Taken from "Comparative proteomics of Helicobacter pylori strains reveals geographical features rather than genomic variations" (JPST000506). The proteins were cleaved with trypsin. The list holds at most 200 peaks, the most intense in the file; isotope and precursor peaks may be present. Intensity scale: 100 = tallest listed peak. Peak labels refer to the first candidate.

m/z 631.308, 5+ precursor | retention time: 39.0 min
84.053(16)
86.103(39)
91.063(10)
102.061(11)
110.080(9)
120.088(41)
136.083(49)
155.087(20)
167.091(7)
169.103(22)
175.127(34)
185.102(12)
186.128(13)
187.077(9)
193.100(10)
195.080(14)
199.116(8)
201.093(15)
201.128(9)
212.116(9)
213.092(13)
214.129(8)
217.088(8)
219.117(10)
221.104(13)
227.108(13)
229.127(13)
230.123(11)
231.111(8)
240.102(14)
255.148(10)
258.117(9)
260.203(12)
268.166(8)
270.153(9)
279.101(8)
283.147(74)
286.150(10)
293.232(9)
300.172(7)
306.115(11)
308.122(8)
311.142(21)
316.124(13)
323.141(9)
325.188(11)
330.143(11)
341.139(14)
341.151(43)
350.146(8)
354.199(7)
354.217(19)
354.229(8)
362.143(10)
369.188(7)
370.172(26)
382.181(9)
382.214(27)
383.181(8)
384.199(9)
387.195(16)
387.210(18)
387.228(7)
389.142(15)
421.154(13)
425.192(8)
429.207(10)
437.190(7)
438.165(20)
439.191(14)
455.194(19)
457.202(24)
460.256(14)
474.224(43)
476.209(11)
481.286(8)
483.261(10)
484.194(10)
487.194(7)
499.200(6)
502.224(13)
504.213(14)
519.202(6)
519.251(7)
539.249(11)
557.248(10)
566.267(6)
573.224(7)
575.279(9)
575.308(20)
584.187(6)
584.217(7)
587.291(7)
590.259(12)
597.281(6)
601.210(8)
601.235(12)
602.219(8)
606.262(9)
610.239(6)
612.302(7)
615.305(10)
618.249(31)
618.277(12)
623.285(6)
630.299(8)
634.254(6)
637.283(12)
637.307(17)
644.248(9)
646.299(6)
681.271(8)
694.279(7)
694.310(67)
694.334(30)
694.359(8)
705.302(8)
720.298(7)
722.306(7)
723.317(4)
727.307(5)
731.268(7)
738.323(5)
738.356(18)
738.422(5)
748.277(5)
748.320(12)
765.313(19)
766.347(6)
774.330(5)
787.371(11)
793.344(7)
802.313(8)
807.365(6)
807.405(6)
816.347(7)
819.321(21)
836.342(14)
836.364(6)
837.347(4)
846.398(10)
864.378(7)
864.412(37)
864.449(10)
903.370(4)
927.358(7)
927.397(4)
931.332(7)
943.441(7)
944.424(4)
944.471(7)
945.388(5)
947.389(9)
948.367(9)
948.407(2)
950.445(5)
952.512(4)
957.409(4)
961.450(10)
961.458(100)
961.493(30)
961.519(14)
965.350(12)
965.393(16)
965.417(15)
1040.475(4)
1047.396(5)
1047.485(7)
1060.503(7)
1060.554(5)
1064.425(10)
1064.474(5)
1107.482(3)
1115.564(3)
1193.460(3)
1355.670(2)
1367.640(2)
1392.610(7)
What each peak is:
* 387.195 = y3 +PDR
* 474.224 = y4 +S
* 637.283 = y5 +Y
* 694.310 = y6 +G
* 807.405 = y7 +I
* 864.412 = y8 +G
* 961.458 = y9 +P
* 341.151 = b3 +NPE
* 455.194 = b4 +N
* 618.249 = b5 +Y
* 765.313 = b6 +F
* 836.342 = b7 +A
* 965.393 = b8 +E
* 1064.474 = b9 +V
* 1392.610 = b12 +EQA
* 369.188 = y3-18
* 370.172 = y3-17
* 457.202 = y4-17
* 846.398 = y8-18
* 943.441 = y9-18
* 944.424 = y9-17
* 195.080 = b2-17
* 323.141 = b3-18
* 438.165 = b4-17
* 601.235 = b5-17
* 748.277 = b6-17
* 819.321 = b7-17
* 947.389 = b8-18
* 948.367 = b8-17
* 268.166 = internal-PGI
* 308.122 = internal-GYS
* 575.279 = internal-PGIGYS
* 722.306 = internal-PENYFA
* 837.347 = b7 isotope
Sequence: NPENYFAEVEQAAFTPANVVPGIGYSPDR - very likely
PTMs: none
Formula: C142H206N36O46
Calculated mass: 3151.4887 Da
Backbone bonds with an ion: 15 of 28
From protein: Catalase (katA, Q9ZKX5)
Position in protein: 302-330
Species: Helicobacter pylori
Order not shown by the fragments: N1-E3, E10-A12, A13-V20, P27-R29